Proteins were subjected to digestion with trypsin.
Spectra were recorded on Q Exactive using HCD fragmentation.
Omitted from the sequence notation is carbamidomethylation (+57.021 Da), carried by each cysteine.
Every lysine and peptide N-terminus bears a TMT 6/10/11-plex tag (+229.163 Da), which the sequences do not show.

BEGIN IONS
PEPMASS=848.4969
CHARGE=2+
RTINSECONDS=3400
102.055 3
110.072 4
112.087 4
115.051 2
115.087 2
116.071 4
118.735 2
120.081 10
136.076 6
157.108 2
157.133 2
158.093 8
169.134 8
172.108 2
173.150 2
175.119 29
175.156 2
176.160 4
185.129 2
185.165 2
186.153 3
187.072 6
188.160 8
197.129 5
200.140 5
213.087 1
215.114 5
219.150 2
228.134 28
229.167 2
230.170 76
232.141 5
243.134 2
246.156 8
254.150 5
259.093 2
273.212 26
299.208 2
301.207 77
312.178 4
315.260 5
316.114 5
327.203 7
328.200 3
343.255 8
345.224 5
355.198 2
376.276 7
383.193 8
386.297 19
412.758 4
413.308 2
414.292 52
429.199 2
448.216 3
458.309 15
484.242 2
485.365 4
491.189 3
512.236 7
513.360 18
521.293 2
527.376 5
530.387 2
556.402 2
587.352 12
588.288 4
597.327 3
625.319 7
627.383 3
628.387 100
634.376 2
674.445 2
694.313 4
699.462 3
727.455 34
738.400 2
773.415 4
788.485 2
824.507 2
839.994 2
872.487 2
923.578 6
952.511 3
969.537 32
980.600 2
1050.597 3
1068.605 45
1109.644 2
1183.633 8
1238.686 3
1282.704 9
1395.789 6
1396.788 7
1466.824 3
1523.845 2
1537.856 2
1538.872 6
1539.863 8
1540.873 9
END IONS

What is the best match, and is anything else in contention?
1. AIVDVPVGEELLGR	0.99

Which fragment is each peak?
175.119 y1 | 232.141 y2 | 345.224 y3 | 458.309 y4 | 587.352 y5 | 773.415 y7 | 872.487 y8 | 969.537 y9 | 1068.605 y10 | 1183.633 y11 | 1282.704 y12 | 1395.789 y13 | 301.207 b1 | 414.292 b2 | 513.360 b3 | 628.387 b4 | 727.455 b5 | 824.507 b6 | 923.578 b7 | 980.600 b8 | 1109.644 b9 | 1238.686 b10 | 157.108 y1-H2O | 158.093 y1-NH3 | 215.114 y2-NH3 | 328.200 y3-NH3 | 952.511 y9-NH3 | 1050.597 y10-H2O | 273.212 a1 | 386.297 a2 | 485.365 a3 | 699.462 a5 | 169.134 internal VP-CO | 187.072 internal GE | 197.129 internal VP | 243.134 internal EL | 254.150 internal PVG | 259.093 internal EE | 316.114 internal GEE | 383.193 internal PVGE | 429.199 internal GEEL | 512.236 internal PVGEE | 625.319 internal PVGEEL | 102.055 immonium E | 112.087 immonium R-NH3 | 230.170 intact tag | 1396.788 y13 isotope

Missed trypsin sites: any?
No site was missed.

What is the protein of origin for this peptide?
ATP synthase F(1) complex subunit alpha, mitochondrial (Atp5f1a, Q03265), residues 136 to 149.

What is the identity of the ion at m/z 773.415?
The ion y7 accounts for m/z 773.415: the last 7 residues (GEELLGR), charge 1+.